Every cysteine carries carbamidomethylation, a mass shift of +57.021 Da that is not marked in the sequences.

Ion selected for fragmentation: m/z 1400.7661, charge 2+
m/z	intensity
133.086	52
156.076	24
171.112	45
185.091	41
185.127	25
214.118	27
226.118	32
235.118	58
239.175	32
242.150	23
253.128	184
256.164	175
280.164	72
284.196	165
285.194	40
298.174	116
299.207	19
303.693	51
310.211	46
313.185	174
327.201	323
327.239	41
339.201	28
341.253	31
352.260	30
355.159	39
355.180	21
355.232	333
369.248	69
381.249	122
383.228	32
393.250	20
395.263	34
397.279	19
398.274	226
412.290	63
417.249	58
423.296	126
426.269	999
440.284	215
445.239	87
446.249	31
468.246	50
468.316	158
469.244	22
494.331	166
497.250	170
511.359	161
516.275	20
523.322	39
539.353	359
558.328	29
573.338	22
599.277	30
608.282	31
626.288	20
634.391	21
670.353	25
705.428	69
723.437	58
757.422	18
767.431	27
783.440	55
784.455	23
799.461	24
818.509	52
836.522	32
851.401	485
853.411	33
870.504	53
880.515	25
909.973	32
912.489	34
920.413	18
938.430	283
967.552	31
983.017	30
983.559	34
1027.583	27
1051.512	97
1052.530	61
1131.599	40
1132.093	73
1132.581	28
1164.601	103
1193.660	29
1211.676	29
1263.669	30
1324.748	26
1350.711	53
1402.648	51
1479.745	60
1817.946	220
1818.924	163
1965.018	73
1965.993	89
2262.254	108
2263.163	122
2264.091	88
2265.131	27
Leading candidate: AVLAALPSIFPQIESVLLSPQEPFPH
Assignment confidence: firm, 99%
Lower-ranked matches: none
Elemental formula: C133H206N30O36 | Precursor error: -1.2 ppm | Matched intensity: 61% | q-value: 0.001 | Observed mass: 2799.518 Da
What each peak is: 156.08 [y(1)], 171.11 [b(2)], 185.09 [int PS], 185.13 [int LA], 226.12 [int PQ], 235.12 [y(2)-H2O], 242.15 [int QI], 253.13 [y(2)], 256.16 [int LAA], 280.16 [int LPS-H2O], 284.20 [b(3)], 298.17 [int LPS], 327.24 [a(4)], 339.20 [int PQI], 355.16 [int PQE], 355.23 [b(4)], 369.25 [int LAAL], 398.27 [a(5)], 426.27 [b(5)], 468.25 [int PQIE], 497.25 [y(4)], 511.36 [a(6)], 539.35 [b(6)], 599.28 [int PQEPF], 608.28 [y(5)-H2O], 626.29 [y(5)], 670.35 [int PSIFPQ], 705.43 [b(8)-H2O], 723.44 [b(8)], 818.51 [b(9)-H2O], 836.52 [b(9)], 851.40 [y(7)], 920.41 [y(8)-H2O], 938.43 [y(8)], 983.02 [y(17)^2], 1051.51 [y(9)], 1131.60 [y(20)^2], 1132.09 [y(20)^2 M+1], 1164.60 [y(10)], 1263.67 [y(11)], 1350.71 [y(12)], 1479.75 [y(13)], 1817.95 [y(16)], 1965.02 [y(17)]

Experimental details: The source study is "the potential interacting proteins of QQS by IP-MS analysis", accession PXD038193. The analysed material came from Arabidopsis thaliana. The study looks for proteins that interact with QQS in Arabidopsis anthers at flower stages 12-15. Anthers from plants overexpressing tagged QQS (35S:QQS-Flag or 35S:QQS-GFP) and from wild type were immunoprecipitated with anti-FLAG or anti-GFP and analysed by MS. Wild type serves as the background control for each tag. Conditions of this sample: material: anthers; time: flower stage 12-15; genotype: QQS overexpression (35S:QQS-Flag); extract: anti-FLAG immunoprecipitation. Digest: trypsin. Mass spectrometer: LTQ. Fragmentation method: HCD.